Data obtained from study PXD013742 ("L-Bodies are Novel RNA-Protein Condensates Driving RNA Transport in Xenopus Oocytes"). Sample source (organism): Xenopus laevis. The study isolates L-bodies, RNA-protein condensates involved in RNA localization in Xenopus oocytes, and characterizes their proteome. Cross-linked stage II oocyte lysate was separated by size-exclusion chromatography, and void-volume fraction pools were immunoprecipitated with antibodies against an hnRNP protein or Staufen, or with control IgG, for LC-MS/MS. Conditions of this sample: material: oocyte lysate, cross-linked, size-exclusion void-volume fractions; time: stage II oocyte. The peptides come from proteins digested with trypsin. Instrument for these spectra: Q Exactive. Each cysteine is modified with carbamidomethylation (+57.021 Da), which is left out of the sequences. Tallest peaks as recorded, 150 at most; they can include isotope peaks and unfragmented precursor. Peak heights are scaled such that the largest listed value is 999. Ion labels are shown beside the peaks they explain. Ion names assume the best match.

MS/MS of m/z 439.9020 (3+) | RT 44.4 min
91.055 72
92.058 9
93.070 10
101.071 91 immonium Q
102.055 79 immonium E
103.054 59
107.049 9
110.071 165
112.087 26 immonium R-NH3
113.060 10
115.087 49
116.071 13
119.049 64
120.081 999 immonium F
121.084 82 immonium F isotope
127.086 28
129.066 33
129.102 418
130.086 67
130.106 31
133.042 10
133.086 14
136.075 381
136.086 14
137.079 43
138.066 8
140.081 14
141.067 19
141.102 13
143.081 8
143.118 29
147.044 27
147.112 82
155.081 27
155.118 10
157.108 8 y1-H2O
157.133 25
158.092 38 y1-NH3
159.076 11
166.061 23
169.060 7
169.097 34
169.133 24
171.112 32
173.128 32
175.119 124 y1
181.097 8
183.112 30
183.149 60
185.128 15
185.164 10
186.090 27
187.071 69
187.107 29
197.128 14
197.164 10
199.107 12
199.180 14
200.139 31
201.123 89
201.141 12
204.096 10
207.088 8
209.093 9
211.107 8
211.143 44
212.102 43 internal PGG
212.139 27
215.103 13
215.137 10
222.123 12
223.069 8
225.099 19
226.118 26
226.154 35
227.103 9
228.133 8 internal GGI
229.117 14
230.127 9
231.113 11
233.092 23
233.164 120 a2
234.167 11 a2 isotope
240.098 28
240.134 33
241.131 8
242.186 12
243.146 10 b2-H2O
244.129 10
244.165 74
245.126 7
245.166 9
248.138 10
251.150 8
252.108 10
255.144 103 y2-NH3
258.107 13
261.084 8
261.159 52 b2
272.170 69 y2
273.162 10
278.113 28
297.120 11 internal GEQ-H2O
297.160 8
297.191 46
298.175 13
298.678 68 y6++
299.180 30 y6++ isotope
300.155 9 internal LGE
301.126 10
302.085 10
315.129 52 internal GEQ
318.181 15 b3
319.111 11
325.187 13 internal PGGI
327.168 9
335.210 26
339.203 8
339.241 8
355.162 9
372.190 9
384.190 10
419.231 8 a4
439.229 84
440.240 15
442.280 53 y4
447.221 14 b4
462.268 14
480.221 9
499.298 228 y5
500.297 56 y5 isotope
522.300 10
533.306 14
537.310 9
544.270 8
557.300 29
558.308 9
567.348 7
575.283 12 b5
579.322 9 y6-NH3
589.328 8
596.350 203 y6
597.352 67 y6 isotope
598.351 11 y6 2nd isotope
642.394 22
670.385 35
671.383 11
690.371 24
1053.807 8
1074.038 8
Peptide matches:
1. FLGEQFPGGIPR 0.99
PTMs: none
Elemental formula: C62H92N16O16
Precursor mass error: -2.7 ppm
Bonds covered: 9 of 11
From protein: Eukaryotic translation initiation factor 4E nuclear import factor 1 S homeolog isoform X1 (eif4enif1.S, A0A8J1LRY4)
Residues: 618-629
Stretches of unproven order: F1-L2, G9-I10